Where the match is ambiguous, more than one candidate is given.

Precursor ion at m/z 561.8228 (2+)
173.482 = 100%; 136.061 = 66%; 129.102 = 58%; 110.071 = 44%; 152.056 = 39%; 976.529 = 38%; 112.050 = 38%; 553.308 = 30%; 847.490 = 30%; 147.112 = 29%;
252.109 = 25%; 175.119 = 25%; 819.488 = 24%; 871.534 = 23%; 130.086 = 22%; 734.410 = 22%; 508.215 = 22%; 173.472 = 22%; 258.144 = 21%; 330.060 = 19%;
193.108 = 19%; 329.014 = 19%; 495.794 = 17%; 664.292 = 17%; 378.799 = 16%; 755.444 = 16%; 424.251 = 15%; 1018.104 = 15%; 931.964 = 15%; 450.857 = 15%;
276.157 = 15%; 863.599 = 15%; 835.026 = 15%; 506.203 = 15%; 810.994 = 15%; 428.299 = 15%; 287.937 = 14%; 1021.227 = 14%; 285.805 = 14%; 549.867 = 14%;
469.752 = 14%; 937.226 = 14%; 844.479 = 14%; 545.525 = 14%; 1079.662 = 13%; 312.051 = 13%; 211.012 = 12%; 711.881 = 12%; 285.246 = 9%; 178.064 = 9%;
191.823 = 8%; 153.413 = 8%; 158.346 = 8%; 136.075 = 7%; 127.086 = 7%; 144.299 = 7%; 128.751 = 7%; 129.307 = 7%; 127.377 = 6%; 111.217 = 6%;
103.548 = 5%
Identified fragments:
147.11: y1
276.16: y2
871.53: y7
252.11: b2
734.41: b6
847.49: b7
424.25: b7++
976.53: b8
129.10: y1-H2O
130.09: y1-NH3
258.14: y2-H2O
755.44: y6-NH3
495.79: y8-H2O++
553.31: precursor-NH3++
110.07: Imm-H
Call: NHVRNILEK (90%)
PTMs: none; Chemical formula: C48H83N17O14; Theoretical neutral mass: 1121.6305 Da; Error: +0.5 ppm; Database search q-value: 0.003; Taxon: Alicyclobacillus acidoterrestris

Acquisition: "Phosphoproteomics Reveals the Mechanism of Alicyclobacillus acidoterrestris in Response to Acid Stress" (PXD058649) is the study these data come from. The analysed material came from Alicyclobacillus acidoterrestris. Conditions of this sample: material: cells; medium: AAM medium. The protease here was trypsin. Acquisition details: instrument Q Exactive HF, fragmentation HCD.